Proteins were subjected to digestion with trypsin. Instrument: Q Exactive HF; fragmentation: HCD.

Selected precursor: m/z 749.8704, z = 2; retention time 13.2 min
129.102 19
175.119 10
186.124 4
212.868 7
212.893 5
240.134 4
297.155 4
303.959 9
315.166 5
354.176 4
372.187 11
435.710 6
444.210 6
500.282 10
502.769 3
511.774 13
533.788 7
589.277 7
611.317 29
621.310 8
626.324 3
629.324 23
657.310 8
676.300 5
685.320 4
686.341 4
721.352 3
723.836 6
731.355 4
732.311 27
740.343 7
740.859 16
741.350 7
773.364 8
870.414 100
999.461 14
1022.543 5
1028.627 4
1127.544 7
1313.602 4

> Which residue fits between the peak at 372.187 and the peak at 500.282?
A difference of 128.095 is observed; it matches lysine (K), residue mass 128.095.

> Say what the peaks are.
175.12 y(1), 589.28 y(5), 676.30 y(6), 773.36 y(7), 870.41 y(8), 435.71 y(8)++, 999.46 y(9), 1127.54 y(10), 1313.60 y(12), 657.31 y(12)++, 721.35 y(13)++, 186.12 b(2), 372.19 b(4), 500.28 b(5), 629.32 b(6), 354.18 b(4)-H2O, 611.32 b(6)-H2O, 740.86 p-H2O++, 741.35 p-NH3++, 297.16 int KGE-H2O, 315.17 int KGE, 444.21 int GEKE

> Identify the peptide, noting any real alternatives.
- GKGEKEPPSPGMER - 0.99

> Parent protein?
Ribosomal RNA processing protein 1 homolog A (RRP1, P56182), residues 375 to 388.